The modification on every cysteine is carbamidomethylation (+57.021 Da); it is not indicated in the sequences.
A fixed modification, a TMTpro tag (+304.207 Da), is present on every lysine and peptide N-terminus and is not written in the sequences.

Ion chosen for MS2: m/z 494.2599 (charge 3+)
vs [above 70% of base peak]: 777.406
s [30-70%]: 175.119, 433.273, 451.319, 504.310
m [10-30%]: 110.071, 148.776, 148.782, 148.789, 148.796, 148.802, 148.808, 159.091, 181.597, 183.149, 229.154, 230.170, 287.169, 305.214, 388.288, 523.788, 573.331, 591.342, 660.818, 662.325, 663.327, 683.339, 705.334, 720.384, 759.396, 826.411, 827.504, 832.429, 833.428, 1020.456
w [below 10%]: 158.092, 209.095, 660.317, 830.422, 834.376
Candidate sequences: {"RWEGVNMER": "99%"}
Monoisotopic mass: 1479.7577 Da; Matched intensity: 20%; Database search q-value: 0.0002; Protein match: Electron transfer flavoprotein-ubiquinone oxidoreductase, mitochondrial (Etfdh, Q921G7); Organism: Mus musculus; Neutral mass: 1479.758 Da
Annotated peaks: {"175.119": "y1", "305.214": "whole tag", "705.334": "y6", "523.788": "b6++", "1020.456": "y8", "159.091": "Imm-W", "834.376": "y7", "158.092": "y1-NH3"}

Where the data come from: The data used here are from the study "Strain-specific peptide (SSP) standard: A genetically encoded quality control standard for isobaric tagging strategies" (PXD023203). Biological source: Mus musculus. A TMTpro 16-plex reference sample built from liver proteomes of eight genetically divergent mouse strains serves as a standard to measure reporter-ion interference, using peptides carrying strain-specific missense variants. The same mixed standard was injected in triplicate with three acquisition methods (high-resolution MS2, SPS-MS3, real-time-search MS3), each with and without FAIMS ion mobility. The digesting enzyme was trypsin. The spectra come from Orbitrap Eclipse, and fragmentation was by HCD.